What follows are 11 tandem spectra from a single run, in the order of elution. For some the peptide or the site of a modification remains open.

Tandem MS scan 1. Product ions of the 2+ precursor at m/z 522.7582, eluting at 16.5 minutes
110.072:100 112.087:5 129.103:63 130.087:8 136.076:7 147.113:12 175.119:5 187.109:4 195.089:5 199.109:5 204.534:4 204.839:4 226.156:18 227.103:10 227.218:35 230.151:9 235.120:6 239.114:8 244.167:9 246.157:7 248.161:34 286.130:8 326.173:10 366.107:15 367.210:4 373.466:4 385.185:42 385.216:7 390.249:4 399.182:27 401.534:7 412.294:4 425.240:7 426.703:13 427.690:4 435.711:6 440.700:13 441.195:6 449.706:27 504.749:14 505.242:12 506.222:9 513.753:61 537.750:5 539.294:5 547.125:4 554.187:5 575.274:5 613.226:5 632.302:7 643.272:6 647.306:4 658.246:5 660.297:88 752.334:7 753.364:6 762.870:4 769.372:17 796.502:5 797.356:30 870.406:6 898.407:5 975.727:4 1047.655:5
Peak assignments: y1+ +K (147.11), y2+ +T (248.16), y3+ +H (385.22), y5+ +PG (539.29), b4+ (506.22), b6+ +PG (660.30), b7+ +H (797.36), b7++ (399.18), b8+ +T (898.41), b8++ (449.71), y1-H2O+ (129.10), y1-NH3+ (130.09), y2-H2O+ (230.15), y3-H2O+ (367.21), b6-NH3+ (643.27), b8-H2O++ (440.70), b8-NH3++ (441.20), a6+ (632.30), a8+ (870.41), precursor-H2O++ (513.75), internal GH (195.09), internal HT (239.11), imm(H) (110.07), imm(R-NH3) (112.09)
Best hit: RLSC[+45.9877]PGHTK
Chance of being right: 0.50
Other possibilities: none in contention
Neutral mass: 1043.502 Da

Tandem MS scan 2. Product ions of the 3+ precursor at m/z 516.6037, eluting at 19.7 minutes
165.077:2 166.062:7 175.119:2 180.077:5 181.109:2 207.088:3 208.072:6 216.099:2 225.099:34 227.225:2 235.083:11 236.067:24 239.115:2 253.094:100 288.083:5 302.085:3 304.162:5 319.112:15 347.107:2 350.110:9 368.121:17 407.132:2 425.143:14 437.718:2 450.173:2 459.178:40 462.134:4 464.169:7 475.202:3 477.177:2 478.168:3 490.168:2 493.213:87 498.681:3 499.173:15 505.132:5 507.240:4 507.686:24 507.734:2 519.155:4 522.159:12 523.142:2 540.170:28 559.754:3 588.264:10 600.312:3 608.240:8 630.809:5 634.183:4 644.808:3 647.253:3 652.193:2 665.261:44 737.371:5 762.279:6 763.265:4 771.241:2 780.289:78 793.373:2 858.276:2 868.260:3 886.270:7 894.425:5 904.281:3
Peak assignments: b6+ (600.31), b7+ +H (737.37), b8++ +H (437.72), b10++ +EN(+0.98) (559.75), b11++ +G (588.26), b12++ +L (644.81)
Best hit: RDTAVGHHEN(+0.98)GLLK
Chance of being right: 0.40
Other possibilities: none in contention
Neutral mass: 1546.789 Da

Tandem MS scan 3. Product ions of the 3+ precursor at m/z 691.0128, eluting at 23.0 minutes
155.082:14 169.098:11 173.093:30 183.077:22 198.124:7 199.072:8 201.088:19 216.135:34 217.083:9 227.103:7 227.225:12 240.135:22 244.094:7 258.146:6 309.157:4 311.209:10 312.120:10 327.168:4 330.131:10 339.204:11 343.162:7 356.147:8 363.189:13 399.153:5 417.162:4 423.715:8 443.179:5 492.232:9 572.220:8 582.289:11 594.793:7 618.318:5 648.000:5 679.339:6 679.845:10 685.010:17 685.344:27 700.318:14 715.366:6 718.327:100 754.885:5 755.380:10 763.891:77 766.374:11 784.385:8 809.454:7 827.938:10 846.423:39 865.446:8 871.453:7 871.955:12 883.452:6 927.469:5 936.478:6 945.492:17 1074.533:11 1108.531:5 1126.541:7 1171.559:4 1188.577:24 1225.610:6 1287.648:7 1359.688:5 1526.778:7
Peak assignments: none made
Best hit: no peptide assigned
Neutral mass: 2070.017 Da

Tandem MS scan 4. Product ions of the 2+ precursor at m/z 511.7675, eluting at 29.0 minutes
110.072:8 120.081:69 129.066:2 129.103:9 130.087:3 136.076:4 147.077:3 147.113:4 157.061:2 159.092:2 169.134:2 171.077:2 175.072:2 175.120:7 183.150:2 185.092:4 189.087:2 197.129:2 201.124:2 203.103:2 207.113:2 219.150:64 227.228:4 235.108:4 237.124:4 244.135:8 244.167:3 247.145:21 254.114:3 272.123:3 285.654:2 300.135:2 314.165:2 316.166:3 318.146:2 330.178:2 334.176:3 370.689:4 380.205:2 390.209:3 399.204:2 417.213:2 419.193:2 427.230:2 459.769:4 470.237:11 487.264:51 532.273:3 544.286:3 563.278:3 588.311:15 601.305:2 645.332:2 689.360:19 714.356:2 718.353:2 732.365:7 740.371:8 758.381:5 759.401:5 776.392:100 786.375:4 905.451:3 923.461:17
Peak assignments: y1+ +R (175.12), y4+ +GGT (390.21), y5+ +P (487.26), y5++ (244.14), y6+ +T (588.31), y7+ +T (689.36), y8+ +S (776.39), y9+ +F (923.46), b2+ +VF (247.15), b3+ +S (334.18), y5-NH3+ (470.24), y6-H2O++ (285.65), y8-H2O+ (758.38), y9-H2O+ (905.45), b3-H2O+ (316.17), b4-H2O+ (417.21), a2+ (219.15), internal ST-H2O (171.08), internal TT-H2O (185.09), internal ST (189.09), internal TT (203.10), internal FS-CO (207.11), internal FS (235.11), imm(F) (120.08)
Best hit: VFSTTPGGTR
Chance of being right: 0.99
Other possibilities: none in contention
Bonds covered: 7 of 9
Neutral mass: 1021.520 Da
Order not shown by the fragments: G7-T9

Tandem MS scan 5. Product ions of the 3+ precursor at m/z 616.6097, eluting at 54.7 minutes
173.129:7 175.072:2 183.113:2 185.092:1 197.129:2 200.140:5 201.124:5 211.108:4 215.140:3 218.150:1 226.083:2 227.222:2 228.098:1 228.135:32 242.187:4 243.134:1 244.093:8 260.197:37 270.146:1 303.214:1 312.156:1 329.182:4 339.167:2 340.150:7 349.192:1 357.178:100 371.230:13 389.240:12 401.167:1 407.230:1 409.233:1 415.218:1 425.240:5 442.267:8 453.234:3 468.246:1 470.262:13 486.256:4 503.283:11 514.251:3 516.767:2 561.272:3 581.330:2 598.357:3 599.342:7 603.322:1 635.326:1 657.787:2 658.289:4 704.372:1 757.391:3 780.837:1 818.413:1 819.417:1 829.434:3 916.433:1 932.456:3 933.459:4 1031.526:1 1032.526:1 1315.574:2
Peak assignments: y2+ +AK (218.15), y3+ +M (349.19), y5+ +PD (561.27), y7+ +PV (757.39), y12++ (657.79), b2+ +SS (175.07), y2-H2O+ (200.14), y2-NH3+ (201.12), b3-H2O+ (270.15), y12++ isotope (658.29)
Best hit: SSIGSTPSC[+45.9877]SHPVPDMAK at M+1
Chance of being right: 0.75
Other possibilities: none in contention
Neutral mass: 1846.807 Da (M+1 peak)

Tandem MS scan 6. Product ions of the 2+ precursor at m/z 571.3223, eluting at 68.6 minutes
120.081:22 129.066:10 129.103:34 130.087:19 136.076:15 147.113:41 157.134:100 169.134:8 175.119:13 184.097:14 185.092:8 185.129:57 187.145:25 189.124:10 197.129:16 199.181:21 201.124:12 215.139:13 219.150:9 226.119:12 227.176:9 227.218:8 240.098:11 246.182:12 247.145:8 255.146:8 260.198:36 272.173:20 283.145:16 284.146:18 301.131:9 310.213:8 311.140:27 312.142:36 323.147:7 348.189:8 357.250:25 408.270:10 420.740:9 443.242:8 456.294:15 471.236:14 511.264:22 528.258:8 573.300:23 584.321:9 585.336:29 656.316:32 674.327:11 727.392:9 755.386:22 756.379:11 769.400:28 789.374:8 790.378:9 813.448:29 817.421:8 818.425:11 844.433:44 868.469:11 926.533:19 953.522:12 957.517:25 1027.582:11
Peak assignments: y2+ +VA (189.12), y5+ +HGQ (511.26), y6+ +Y (674.33), y8+ +GL (844.43), y9+ +I (957.52), b2+ +AL (185.13), b9+ (953.52), a2+ (157.13), internal HGQ (323.15), internal GLYH (471.24), imm(Y) (136.08)
Best hit: ALIGLYHGQVA
Chance of being right: 0.99
Other possibilities: none in contention
Bonds covered: 5 of 10
Neutral mass: 1140.630 Da
Order not shown by the fragments: A1-L2, G4-L5, H7-Q9, V10-A11

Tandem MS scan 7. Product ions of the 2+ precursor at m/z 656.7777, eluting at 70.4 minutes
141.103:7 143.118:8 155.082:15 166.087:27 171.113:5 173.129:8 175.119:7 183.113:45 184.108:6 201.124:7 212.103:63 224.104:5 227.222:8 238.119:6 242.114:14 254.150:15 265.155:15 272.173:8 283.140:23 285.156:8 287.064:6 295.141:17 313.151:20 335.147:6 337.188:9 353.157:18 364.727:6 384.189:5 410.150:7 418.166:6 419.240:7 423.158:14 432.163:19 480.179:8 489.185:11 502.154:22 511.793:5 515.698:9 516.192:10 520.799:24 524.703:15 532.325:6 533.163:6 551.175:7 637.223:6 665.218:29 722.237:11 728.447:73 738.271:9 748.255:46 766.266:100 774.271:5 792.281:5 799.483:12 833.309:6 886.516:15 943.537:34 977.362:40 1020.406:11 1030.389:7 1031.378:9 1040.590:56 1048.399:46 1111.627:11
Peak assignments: y1+ +F (166.09), y2+ +V (265.16), b3+ +NTH (353.16), b4+ +C[+45.9877] (502.15), b5+ +Y (665.22), b6+ +T (766.27), b7++ +P (432.16), b8+ +N (977.36), b8++ (489.19), b9+ +A (1048.40), b9++ (524.70), b3-H2O+ (335.15), b6-H2O+ (748.26), b7-H2O++ (423.16), b8-H2O++ (480.18), b9-H2O+ (1030.39), b9-NH3+ (1031.38), b9-H2O++ (515.70), b9-NH3++ (516.19), a5+ (637.22), a6+ (738.27), a9+ (1020.41), internal AV-CO (143.12), internal AV (171.11), internal PN-CO (184.11), internal PN (212.10), internal PNA (283.14), internal NAV (285.16), internal HC[+45.9877] (287.06), internal TPN-H2O (295.14), internal TPN (313.15), internal TPNA (384.19), internal THC[+45.9877]Y (551.18)
Best hit: NTHC[+45.9877]YTPNAVF
Chance of being right: 0.90
Other possibilities: none in contention
Neutral mass: 1311.541 Da

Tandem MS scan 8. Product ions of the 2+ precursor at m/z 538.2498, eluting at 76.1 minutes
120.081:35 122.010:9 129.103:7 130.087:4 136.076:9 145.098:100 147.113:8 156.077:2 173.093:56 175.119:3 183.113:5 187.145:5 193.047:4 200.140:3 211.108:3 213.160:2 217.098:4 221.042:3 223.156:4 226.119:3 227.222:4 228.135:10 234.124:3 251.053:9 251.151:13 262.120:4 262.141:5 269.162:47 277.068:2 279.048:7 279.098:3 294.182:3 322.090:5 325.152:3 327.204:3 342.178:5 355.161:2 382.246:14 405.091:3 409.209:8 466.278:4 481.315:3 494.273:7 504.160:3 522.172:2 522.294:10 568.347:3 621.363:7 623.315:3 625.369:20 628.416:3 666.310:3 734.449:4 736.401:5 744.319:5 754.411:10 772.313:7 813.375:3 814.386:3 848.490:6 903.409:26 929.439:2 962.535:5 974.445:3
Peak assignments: y2+ +HL (269.16), y3+ +L (382.25), y4+ +V (481.32), y5+ +S (568.35), y6+ +G (625.37), y7+ +E (754.41), y8+ +C[+45.9877] (903.41), y9+ +A (974.45), b2+ +TA (173.09), b3+ +C[+45.9877] (322.09), y2-H2O+ (251.15), y7-H2O+ (736.40), a2+ (145.10), internal AC[+45.9877]-CO (193.05), internal VL (213.16), internal AC[+45.9877] (221.04), internal C[+45.9877]E-CO (251.05), internal C[+45.9877]E (279.05)
Best hit: TAC[+45.9877]EGSVLHL
Chance of being right: 0.90
Other possibilities: none in contention
Neutral mass: 1074.485 Da

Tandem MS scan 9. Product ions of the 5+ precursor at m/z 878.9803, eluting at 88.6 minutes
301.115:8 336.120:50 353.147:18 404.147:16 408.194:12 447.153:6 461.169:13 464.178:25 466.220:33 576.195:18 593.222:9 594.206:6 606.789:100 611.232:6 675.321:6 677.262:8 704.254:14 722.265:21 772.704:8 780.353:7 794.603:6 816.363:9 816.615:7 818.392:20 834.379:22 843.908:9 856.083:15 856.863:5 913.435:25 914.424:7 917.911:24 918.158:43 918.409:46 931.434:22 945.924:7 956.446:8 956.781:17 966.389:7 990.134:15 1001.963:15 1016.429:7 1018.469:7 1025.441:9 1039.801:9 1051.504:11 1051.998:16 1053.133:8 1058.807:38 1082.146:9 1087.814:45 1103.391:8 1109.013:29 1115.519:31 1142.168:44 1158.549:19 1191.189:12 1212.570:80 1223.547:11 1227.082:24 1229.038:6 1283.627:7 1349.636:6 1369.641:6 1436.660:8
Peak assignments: y7+ (834.38), y8+ +P (931.43), y8++ (466.22), y9+ +S (1018.47), y10+ +P (1115.52), y11+ +P (1212.57), y11++ (606.79), y12+ +H (1349.64), y12++ (675.32), y13+ +S (1436.66), y15++ +HL (843.91), y18++ +GQM (1001.96), y19++ +V (1051.50), y20++ +D (1109.01), y21++ +V (1158.55), y21+++ (772.70), y22++ +H (1227.08), y22+++ (818.39), y23++ +I (1283.63), y23+++ (856.08), y25++ +GD (1369.64), y25+++ (913.44), y26+++ +E (956.45), y27+++ +T (990.13), y28+++ +C[+45.9877] (1039.80), y29+++ +G (1058.81), y30+++ +S (1087.81), y31+++ +Y (1142.17), y32+++ +F (1191.19), y33+++ +P (1223.55), b5+ (594.21), b6+ +Q (722.27), b8+ +PF (966.39), y7-H2O+ (816.36), b3-H2O+ (404.15), b4-H2O+ (461.17), b5-H2O+ (576.20), b6-H2O+ (704.25), internal GDQ (301.12), internal YGD (336.12), internal PFY (408.19), internal YGDQ (464.18), y26+++ isotope (956.78), y19++ isotope (1052.00)
Best hit: EEYGDQPFYSGC[+45.9877]TEGDIHVDVGQMHLSHPPSPPMSSQER at M+1
Chance of being right: 0.90
Other possibilities: none in contention
Neutral mass: 4389.865 Da (M+1 peak)

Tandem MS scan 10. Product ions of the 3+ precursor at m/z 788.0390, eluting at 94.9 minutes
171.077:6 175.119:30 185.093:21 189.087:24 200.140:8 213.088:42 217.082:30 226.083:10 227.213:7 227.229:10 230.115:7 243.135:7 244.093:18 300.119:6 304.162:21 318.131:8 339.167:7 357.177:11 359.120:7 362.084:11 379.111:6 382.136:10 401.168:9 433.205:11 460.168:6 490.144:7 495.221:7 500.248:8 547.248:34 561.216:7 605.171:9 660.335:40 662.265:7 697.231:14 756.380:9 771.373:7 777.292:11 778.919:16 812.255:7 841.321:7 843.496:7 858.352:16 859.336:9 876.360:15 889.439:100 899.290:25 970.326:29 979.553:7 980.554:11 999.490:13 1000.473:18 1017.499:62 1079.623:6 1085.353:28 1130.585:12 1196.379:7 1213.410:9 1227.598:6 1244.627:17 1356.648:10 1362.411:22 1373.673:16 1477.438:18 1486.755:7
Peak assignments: y1+ +R (175.12), y2+ +E (304.16), y3+ +E (433.21), y4+ +N (547.25), y5+ +L (660.34), y7+ +TQ (889.44), y8+ +Q (1017.50), y9+ +L (1130.59), y10+ +N (1244.63), y11+ +E (1373.67), b2+ +SE (217.08), y8-H2O+ (999.49), y8-NH3+ (1000.47), y8-H2O++ (500.25), y10-NH3+ (1227.60), y11-NH3+ (1356.65), a2+ (189.09), internal NE-H2O (226.08), internal QT (230.12), internal NE (244.09), internal ENL-H2O (339.17), internal ENL (357.18)
Best hit: SEVTNED(+14.02)VTENLQTQLNEER
Chance of being right: 0.50
Other possibilities: SEVTNE(+14.02)DVTENLQTQLNEER, 0.30
Localization is not certain.
Neutral mass: 2361.095 Da

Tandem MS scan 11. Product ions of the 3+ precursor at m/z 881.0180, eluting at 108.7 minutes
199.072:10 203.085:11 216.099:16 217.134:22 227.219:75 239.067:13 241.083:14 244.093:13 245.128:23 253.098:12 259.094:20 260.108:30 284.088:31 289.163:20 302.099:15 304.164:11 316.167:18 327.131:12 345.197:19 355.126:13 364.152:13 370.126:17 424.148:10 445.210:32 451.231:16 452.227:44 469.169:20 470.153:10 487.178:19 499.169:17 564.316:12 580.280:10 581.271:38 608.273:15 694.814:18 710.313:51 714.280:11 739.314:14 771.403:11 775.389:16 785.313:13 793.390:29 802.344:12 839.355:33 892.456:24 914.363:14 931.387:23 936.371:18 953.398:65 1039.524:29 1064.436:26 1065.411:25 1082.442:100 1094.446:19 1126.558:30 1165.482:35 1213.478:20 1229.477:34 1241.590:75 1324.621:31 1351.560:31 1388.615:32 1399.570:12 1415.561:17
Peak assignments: y2+ +NR (289.16), y3+ +Y (452.23), y4+ +E (581.27), y5+ +E (710.31), y6+ +E (839.36), y7+ +N (953.40), y8+ +E (1082.44), y9+ +M (1213.48), y10+ +W (1399.57), b3+ +EGD (302.10), b5+ +AN (487.18), b8+ +PFA (802.34), b9+ +E (931.39), b10+ +Y (1094.45), y7-NH3+ (936.37), y8-H2O+ (1064.44), y8-NH3+ (1065.41), b3-H2O+ (284.09), b4-H2O+ (355.13), b5-H2O+ (469.17), b5-NH3+ (470.15), b7-NH3+ (714.28), b8-NH3+ (785.31), b9-NH3+ (914.36), internal EN-CO (216.10), internal PF-CO (217.13), internal EE-H2O (241.08), internal EN (244.09), internal PF (245.13), internal EE (259.09), internal PFA (316.17), internal AEY (364.15), internal PFAE (445.21), internal PFAEY (608.27)
Best hit: EGDANPFAEYM(+15.99)WMENEEEYNR at M+1
Chance of being right: 0.60
Other possibilities: EGDANPFAEYMWM(+15.99)ENEEEYNR at M+1, 0.30; EGDANPFAEYMW(+15.99)MENEEEYNR at M+1, 0.10
Localization is not certain.
Neutral mass: 2640.032 Da (M+1 peak)

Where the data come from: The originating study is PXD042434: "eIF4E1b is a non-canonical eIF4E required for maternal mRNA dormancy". Material from Danio rerio was analysed. The peptides result from digestion with trypsin. The technique used to fragment the peptides was HCD.